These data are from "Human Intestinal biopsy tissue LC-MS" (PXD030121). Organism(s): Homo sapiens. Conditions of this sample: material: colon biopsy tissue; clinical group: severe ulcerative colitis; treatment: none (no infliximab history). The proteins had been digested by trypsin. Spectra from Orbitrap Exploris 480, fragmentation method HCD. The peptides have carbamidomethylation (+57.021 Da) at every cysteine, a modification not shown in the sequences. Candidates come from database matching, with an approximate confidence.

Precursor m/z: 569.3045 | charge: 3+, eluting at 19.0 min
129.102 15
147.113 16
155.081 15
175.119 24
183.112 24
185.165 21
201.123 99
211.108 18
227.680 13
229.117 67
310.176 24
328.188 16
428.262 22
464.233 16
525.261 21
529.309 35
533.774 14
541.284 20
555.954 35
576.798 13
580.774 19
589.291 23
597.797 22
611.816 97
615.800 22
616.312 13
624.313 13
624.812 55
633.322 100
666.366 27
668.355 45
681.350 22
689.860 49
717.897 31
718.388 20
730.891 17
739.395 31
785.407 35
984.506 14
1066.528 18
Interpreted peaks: y1+ +R at 175.119; y4+ +GPV at 428.262; y5+ +T at 529.309; y6+ +H at 666.366; y9+ +NDK[+43.0058] at 1066.528; y9++ at 533.774; y10++ +Q at 597.797; y11++ +A at 633.322; y12++ +I at 689.860; y13++ +V at 739.395; b2+ +EV at 229.117; b3+ +V at 328.188; b10++ at 589.291; y9-NH3++ at 525.261; y11-H2O++ at 624.313; y11-NH3++ at 624.812; y12-NH3++ at 681.350; y13-NH3++ at 730.891; b2-H2O+ at 211.108; b3-H2O+ at 310.176; a2+ at 201.123; internal GP at 155.081
Leading candidate: EVVIAQNDK[+43.0058]HTGPVR
Estimated confidence: fairly confident, 85%
PTMs: carbamylation on K9; Molecular formula: C72H120N24O24; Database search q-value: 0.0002; Source protein: Protein transport protein Sec31A (SEC31A, O94979); Location: 112-126; Measured neutral mass: 1704.892 Da